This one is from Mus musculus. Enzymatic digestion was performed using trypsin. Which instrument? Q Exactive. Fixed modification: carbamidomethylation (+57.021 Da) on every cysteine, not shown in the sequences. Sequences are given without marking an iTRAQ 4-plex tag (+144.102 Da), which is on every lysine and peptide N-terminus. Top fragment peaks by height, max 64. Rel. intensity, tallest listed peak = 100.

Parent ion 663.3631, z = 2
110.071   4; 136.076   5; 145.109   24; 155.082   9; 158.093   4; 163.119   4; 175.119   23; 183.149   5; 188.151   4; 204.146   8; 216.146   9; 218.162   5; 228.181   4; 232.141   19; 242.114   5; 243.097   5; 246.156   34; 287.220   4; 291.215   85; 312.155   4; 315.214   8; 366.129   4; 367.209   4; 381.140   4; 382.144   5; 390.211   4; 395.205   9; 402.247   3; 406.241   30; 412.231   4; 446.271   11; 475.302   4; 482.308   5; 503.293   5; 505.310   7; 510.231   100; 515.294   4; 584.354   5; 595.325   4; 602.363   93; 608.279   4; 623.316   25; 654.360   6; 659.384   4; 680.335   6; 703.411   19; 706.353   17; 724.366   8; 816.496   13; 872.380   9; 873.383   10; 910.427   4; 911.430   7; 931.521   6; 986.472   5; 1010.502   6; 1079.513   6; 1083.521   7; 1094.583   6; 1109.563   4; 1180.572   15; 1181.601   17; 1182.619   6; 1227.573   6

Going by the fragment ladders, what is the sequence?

Precursor at m/z 663.3631 and 2+, hence neutral mass 1324.712 Da.

y fragments, read from the C-terminus, starting with one water and one proton (19.018):
y1 291.215: +272.197 = K(+144.10)
y2 406.241: +115.026 = D
y3 505.310: +99.069 = V
y4 602.363: +97.053 = P
y5 703.411: +101.048 = T
y6 816.496: +113.085 = L/I
y7 931.521: +115.025 = D
y8 1094.583: +163.062 = Y
From the last y ion up to MH+: 231.14 = S with the terminal +144.10

Reading from the N-terminal end, the b series starts at a proton (1.007):
b1 232.141: +231.134 = S with the terminal +144.10
b2 395.205: +163.064 = Y
b3 510.231: +115.026 = D
b4 623.316: +113.085 = L/I
b5 724.366: +101.050 = T

Match = SYDLTPVDK, mass (calc.) = 1324.712 Da. These steps cannot tell L from I.

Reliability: 0.99
Fragment matches:
510.231	b3
602.363	y4
291.215	y1
406.241	y2
623.316	b4
145.109	whole tag
232.141	b1
703.411	y5
706.353	b5-H2O
816.496	y6
395.205	b2
204.146	a1
724.366	b5
505.310	y3
931.521	y7
1094.583	y8
654.360	precursor-H2O²⁺
136.076	immonium Y
584.354	y4-H2O
312.155	int(PVD)
595.325	a4
367.209	a2